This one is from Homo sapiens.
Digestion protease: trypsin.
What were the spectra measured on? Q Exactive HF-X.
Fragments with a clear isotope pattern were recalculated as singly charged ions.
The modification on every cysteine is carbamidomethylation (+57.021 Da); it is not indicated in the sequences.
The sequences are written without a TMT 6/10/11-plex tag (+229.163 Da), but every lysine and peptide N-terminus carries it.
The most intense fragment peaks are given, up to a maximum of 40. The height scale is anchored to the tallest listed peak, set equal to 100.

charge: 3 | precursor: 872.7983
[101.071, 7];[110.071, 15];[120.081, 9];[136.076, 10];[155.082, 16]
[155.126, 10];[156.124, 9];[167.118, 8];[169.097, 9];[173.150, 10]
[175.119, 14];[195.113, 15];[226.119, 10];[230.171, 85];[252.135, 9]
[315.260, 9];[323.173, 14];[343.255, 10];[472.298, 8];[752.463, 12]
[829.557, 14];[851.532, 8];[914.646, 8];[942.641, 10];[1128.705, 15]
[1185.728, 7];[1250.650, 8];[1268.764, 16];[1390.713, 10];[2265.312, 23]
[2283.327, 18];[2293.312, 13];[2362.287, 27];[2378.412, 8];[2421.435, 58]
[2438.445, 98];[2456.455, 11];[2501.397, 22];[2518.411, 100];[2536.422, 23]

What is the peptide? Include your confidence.
IEKIGEGT[Phospho]Y[Phospho]GVVYKGR - 99%

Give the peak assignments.
230.171,cleaved tag
1268.764,b8-H3PO4
1128.705,b6
829.557,b3
175.119,y1
752.463,y4
136.076,imm(Y)
343.255,b1
942.641,b4
1390.713,y10-H3PO4
315.260,a1
914.646,a4
1250.650,y8
472.298,b2
851.532,y5
1185.728,b7

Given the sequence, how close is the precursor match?
The theoretical m/z is 872.7984, which gives an error of -0.1 ppm.

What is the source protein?
Cyclin-dependent kinase 1 (CDK1, P06493), residues 7 to 22.